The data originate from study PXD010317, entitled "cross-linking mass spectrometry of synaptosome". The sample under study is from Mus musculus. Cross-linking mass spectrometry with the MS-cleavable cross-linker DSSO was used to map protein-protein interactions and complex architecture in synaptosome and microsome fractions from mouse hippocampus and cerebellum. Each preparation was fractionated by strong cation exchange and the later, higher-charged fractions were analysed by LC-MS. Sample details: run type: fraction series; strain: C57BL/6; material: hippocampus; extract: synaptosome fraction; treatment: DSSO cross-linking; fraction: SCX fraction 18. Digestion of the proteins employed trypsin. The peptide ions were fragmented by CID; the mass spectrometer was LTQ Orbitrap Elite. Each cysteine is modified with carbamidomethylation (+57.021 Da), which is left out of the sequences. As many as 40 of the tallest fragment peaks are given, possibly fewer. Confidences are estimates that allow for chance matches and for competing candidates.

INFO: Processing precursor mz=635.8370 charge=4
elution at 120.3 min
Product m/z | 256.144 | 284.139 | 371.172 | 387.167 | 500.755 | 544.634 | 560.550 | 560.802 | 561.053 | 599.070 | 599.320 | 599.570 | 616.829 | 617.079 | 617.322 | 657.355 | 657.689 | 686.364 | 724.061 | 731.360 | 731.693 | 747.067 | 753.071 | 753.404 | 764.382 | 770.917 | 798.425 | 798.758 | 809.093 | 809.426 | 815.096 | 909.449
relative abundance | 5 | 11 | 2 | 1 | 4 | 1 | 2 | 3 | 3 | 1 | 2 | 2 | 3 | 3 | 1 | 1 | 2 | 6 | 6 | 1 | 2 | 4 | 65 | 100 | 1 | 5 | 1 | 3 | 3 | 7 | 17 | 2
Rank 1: PWSLSCLRPAPPLRPSAALCYK
Confidence in the match: 0.85
Modified residues: only the fixed ones; Chemical formula: C115H182N32O29S2; Error: -0.1 ppm; Bonds covered: 7 of 21; Source protein: Rho guanine nucleotide exchange factor 7 (Arhgef7, Q9ES28); Location: 628-649; Protein's organism: Mus musculus
Marked peaks: y(20)^3 iso1 = 753.404, y(20)^3 = 753.071, y(21)^3 = 815.096, b(2) = 284.139, y(18)^3 = 686.364, y(19)^3 = 724.061, y(14)^2 = 770.917, a(2) = 256.144, b(8)^2 = 500.755, y(8) = 909.449, y(17)^3 iso1 = 657.689, b(3) = 371.172, b(14)^3 = 544.634, y(17)^3 = 657.355